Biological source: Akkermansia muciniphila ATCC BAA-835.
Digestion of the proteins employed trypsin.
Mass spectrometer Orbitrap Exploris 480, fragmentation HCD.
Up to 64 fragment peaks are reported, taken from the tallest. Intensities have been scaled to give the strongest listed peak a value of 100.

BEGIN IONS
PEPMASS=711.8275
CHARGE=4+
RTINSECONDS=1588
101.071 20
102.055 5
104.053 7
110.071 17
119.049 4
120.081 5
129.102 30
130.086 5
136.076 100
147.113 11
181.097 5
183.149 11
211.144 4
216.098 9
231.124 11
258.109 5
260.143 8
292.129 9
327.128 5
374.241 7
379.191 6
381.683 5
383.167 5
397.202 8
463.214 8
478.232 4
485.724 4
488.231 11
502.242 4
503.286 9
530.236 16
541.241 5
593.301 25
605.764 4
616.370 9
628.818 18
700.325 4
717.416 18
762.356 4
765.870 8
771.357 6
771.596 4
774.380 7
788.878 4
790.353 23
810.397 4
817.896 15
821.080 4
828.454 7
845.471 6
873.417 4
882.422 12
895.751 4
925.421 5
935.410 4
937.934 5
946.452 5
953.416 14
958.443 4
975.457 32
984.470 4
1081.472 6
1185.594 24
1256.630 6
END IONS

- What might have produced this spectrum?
  TSGHFPYYQESQYAPIPERDAMEK
Confidence: 0.99
Next best: none

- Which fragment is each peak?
  101.071 is imm Q | 102.055 is imm E | 104.053 is imm M | 110.071 is imm H | 120.081 is imm F | 129.102 is y1-18 | 130.086 is y1-17 | 136.076 is imm Y | 147.113 is y1 | 183.149 is internal PI-28 | 211.144 is internal PI | 216.098 is internal SQ | 258.109 is internal QE | 292.129 is internal YQ | 383.167 is b4 | 478.232 is y4 | 488.231 is y8^2+ | 502.242 is a5 | 530.236 is b5 | 541.241 is b9^2+ | 593.301 is y10^2+ | 605.764 is b10^2+ | 628.818 is y11^2+ | 762.356 is a7 | 765.870 is y13-17^2+ | 774.380 is y13^2+ | 790.353 is b7 | 817.896 is y14^2+ | 873.417 is y15-18^2+ | 882.422 is y15^2+ | 925.421 is a8 | 937.934 is y16-17^2+ | 946.452 is y16^2+ | 953.416 is b8 | 975.457 is y8 | 1081.472 is b9 | 1185.594 is y10 | 1256.630 is y11

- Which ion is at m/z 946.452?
  The peak at m/z 946.452 is the ion y16^2+, which here means the last 16 residues (QESQYAPIPERDAMEK), charge 2+.

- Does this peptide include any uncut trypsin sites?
  1 altogether: after R19.